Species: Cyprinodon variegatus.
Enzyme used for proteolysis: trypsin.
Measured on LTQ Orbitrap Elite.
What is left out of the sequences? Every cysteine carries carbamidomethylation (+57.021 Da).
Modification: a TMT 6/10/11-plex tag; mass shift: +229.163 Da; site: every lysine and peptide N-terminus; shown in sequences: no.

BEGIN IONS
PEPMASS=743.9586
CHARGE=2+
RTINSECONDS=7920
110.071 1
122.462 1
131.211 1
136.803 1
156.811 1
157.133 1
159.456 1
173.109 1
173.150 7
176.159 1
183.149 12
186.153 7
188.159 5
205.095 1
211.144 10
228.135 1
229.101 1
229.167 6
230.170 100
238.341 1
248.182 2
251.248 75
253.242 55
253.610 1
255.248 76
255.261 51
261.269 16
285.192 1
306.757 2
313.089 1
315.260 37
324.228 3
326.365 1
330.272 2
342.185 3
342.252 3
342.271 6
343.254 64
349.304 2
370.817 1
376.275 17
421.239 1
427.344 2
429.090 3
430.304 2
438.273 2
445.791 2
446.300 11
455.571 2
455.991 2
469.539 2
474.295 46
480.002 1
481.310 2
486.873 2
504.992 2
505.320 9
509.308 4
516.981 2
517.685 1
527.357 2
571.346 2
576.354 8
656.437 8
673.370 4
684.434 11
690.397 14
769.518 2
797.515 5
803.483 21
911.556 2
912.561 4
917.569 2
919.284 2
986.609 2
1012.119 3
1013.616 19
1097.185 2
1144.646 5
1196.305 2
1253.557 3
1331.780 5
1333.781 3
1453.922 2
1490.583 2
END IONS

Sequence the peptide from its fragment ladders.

With m/z 743.9586 and charge 2+, the precursor has a neutral mass of 1485.903 Da.

y series read C-terminus first; origin at water plus a proton (19.018):
y1 376.275: +357.257 = K(+229.16)
y2 505.320: +129.045 = E
y3 576.354: +71.034 = A
y4 690.397: +114.043 = N
y5 803.483: +113.086 = L/I
y7 1013.616: +210.133 = perhaps L/I + P (order unknown)
y8 1144.646: +131.030 = M
Taking the last y ion from MH+ leaves 342.26 = L/I with the terminal +229.16

The b ions, taken from the N-terminus, build up from a proton (1.007):
b1 343.254: +342.247 = L/I with the terminal +229.16
b2 474.295: +131.041 = M
b3 571.346: +97.051 = P
b4 684.434: +113.088 = L/I
b5 797.515: +113.081 = L/I
b6 911.556: +114.041 = N
The gap from the last b ion to the whole peptide (MH+, less water) is 557.34, which corresponds to unidentified residues

The peptide LMPILNAEK is the match, with a theoretical mass of 1485.899 Da. The ladders do not distinguish L from I.

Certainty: very strong, 99%
Peak annotations: cleaved tag 230.170, a1 315.260, internal PIL 324.228, internal MPI 342.185, b1 343.254, y1 376.275, internal PILN 438.273, a2 446.300, b2 474.295, y2 505.320, internal PILNA 509.308, b3 571.346, y3 576.354, a4 656.437, y4-NH3 673.370, b4 684.434, y4 690.397, a5 769.518, b5 797.515, y5 803.483, b6 911.556, y7 1013.616, y8 1144.646